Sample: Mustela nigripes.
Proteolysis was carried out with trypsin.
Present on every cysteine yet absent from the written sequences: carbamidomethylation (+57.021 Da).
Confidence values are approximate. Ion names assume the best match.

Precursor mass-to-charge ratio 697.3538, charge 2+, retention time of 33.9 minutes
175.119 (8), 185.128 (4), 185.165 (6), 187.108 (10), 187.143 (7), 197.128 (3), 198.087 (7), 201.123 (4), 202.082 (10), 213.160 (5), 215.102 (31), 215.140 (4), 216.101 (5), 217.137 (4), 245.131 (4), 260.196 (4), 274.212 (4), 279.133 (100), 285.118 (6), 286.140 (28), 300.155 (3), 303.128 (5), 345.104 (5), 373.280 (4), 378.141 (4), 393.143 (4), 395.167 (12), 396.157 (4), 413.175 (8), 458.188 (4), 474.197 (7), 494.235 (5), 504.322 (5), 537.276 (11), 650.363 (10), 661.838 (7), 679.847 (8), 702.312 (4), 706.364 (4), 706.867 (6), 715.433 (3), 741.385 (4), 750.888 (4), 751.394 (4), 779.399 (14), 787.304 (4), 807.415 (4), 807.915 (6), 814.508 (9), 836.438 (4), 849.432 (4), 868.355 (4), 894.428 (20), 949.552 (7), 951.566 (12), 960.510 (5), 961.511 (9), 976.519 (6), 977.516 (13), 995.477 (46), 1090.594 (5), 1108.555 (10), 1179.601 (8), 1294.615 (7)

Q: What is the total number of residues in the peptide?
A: 12 residues in total.

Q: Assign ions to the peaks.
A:
| m/z | ion |
|---|---|
| 175.12 | y1 +R |
| 537.28 | y4 +NFT |
| 650.36 | y5 +I |
| 779.40 | y6 +E |
| 894.43 | y7 +D |
| 995.48 | y8 +T |
| 1108.56 | y9 +L |
| 1179.60 | y10 +A |
| 1294.62 | y11 +D |
| 215.10 | b2 +VD |
| 286.14 | b3 +A |
| 187.11 | a2 |
| 300.16 | int(DAL) |

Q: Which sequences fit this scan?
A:
#1 VDALTDEINFTR	0.99

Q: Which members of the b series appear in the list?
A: b2 and b3.